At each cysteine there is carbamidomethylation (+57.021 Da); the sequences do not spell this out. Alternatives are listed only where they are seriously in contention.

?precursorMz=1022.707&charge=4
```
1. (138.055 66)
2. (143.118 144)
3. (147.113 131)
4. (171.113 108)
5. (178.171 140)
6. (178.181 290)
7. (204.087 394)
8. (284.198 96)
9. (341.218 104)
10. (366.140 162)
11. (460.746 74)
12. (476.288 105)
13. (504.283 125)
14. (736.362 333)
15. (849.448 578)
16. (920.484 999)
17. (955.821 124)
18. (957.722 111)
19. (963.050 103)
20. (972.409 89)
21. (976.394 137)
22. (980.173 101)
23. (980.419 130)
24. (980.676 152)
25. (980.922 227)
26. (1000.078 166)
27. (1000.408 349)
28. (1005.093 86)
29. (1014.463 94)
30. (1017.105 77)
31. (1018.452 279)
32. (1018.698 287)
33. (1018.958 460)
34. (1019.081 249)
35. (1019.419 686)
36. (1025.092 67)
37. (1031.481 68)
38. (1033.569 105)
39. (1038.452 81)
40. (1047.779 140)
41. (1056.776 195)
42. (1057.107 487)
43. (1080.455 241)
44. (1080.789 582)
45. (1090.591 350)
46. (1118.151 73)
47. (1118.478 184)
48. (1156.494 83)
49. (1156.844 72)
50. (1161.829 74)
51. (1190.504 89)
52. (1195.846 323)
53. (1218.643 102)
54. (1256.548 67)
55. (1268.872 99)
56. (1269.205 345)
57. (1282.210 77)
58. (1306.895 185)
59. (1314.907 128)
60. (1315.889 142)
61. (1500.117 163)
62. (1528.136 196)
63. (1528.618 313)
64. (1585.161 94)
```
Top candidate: GILGYTEDQVVSCDFNSNSHSSTFDAGAGIALNDNFVK with a calcium ion in place of two protons (+37.947 Da); the site is not settled, 40%
What each peak is: 143.118 a2, 147.113 y1, 171.113 b2, 284.198 b3, 341.218 b4, 460.746 y8²⁺, 476.288 a5, 504.283 b5, 736.362 y6, 849.448 y7, 920.484 y8, 980.173 y36⁴⁺, 980.419 y36⁴⁺ isotope, 980.676 y36⁴⁺ 2nd isotope, 980.922 y36⁴⁺ 3rd isotope, 1018.452 p-NH3⁴⁺, 1018.698 p-NH3⁴⁺ isotope, 1018.958 p-NH3⁴⁺ 2nd isotope, 1033.569 y9, 1090.591 y10, 1161.829 y32³⁺, 1218.643 y12, 1268.872 y35³⁺, 1269.205 y35³⁺ isotope

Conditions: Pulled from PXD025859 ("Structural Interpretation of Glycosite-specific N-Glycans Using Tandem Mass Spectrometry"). Sample conditions: organism: Mus musculus; material: brain; treatment: untreated; extract: MAX glycopeptide enrichment. Protein cleavage by trypsin. Spectra were recorded on Orbitrap Fusion Lumos using HCD fragmentation.